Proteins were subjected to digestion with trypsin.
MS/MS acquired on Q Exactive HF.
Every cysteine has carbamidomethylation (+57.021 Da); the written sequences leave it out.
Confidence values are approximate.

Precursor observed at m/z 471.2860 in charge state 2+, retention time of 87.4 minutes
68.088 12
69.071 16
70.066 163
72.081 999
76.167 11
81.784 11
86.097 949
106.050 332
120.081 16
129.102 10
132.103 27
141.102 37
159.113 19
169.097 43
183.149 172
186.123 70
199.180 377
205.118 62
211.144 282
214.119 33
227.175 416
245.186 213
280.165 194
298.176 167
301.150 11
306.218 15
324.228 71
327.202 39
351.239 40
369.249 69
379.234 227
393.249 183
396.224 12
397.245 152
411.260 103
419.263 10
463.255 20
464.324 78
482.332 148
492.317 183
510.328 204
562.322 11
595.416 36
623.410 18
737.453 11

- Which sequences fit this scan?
  LPLSVINVS
Posterior probability: 99%

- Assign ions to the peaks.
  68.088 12 n/a
69.071 16 n/a
70.066 163 Imm-P
72.081 999 Imm-V
76.167 11 n/a
81.784 11 n/a
86.097 949 Imm-L/I
106.050 332 y1
120.081 16 n/a
129.102 10 n/a
132.103 27 n/a
141.102 37 n/a
159.113 19 n/a
169.097 43 n/a
183.149 172 a2
186.123 70 int. NV-CO
199.180 377 n/a
205.118 62 y2
211.144 282 b2
214.119 33 int. NV
227.175 416 n/a
245.186 213 n/a
280.165 194 int. PLS-H2O
298.176 167 int. PLS
301.150 11 y3-H2O
306.218 15 b3-H2O
324.228 71 b3
327.202 39 int. VIN
351.239 40 n/a
369.249 69 n/a
379.234 227 n/a
393.249 183 b4-H2O
396.224 12 n/a
397.245 152 int. PLSV
411.260 103 b4
419.263 10 n/a
463.255 20 n/a
464.324 78 n/a
482.332 148 a5
492.317 183 b5-H2O
510.328 204 b5
562.322 11 n/a
595.416 36 a6
623.410 18 b6
737.453 11 b7

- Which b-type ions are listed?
  b2, b3, b4, b5, b6 and b7.

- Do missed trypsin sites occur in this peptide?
  Missed cleavages: none.

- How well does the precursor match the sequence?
  Compared with the calculated m/z (471.2869), the error amounts to -2.0 ppm.